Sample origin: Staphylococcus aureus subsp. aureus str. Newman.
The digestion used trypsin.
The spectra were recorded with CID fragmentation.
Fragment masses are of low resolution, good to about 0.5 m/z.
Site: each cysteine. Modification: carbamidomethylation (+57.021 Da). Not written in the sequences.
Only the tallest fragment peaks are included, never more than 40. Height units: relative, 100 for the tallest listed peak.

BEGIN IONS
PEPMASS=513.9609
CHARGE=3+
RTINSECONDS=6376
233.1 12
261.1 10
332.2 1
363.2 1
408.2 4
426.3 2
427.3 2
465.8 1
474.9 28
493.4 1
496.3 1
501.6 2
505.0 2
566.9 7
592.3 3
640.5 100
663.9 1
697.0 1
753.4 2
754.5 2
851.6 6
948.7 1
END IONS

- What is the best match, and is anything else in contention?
  FIFLAPPSLEHLR (99%)

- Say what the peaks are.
  y6 at 754.5, y7 at 851.6, y7++ at 426.3, y8++ at 474.9, y10++ at 566.9, y11++ at 640.5, y11+++ at 427.3, b2 at 261.1, b5 at 592.3, a2 at 233.1

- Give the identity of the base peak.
  The peak at m/z 640.5 is y11++: the last 11 residues (FLAPPSLEHLR), charge 2+.

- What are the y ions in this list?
  y6, y7, y8, y10 and y11.

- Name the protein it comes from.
  Guanylate kinase (gmk, A0A0H3K8C0), residues 121 to 133.